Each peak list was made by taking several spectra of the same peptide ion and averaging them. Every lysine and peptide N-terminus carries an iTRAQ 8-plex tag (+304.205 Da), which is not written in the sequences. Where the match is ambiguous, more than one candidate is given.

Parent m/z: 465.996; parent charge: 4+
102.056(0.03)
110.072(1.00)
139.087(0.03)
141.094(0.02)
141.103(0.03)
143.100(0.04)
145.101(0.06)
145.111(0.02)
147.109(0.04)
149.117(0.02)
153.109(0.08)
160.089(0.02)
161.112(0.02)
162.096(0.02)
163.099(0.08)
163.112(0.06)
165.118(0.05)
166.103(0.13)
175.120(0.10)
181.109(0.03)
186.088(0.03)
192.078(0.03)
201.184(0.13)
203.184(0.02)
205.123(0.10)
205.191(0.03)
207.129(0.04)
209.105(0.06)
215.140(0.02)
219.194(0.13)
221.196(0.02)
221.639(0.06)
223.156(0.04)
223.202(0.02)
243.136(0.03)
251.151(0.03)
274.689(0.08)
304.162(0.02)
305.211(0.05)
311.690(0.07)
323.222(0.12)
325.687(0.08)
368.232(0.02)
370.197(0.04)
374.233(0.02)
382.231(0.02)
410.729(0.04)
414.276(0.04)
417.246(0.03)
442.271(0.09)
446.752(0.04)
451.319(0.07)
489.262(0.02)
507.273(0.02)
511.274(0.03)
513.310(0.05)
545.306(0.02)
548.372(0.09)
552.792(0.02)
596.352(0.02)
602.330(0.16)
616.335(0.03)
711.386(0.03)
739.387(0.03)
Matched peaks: 175.120 y1 | 304.162 y2 | 417.246 y3 | 545.306 y4 | 602.330 y5 | 739.387 y6 | 370.197 y6++ | 442.271 b1 | 221.639 b1++ | 513.310 b2 | 325.687 b3++ | 382.231 b4++ | 446.752 b5++ | 511.274 b6++ | 552.792 b7-H2O++ | 414.276 a1 | 181.109 int. AH-CO | 186.088 int. GQ | 209.105 int. AH | 215.140 int. LE-CO | 223.156 int. HL-CO | 243.136 int. LE | 251.151 int. HL | 102.056 imm E | 110.072 imm H | 305.211 cleaved tag
Possible identities:
- HAHLEETHGQIER (near certain)
Molecular formula: C72[13C]7H125N26[15N]O25
Calculated mass: 1859.9545 Da
Matched intensity: 53%
Backbone bonds with an ion: 12 of 12
Stretches of unproven order: none

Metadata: The sample analysed here came from Escherichia coli. MS2 fragmentation method: HCD.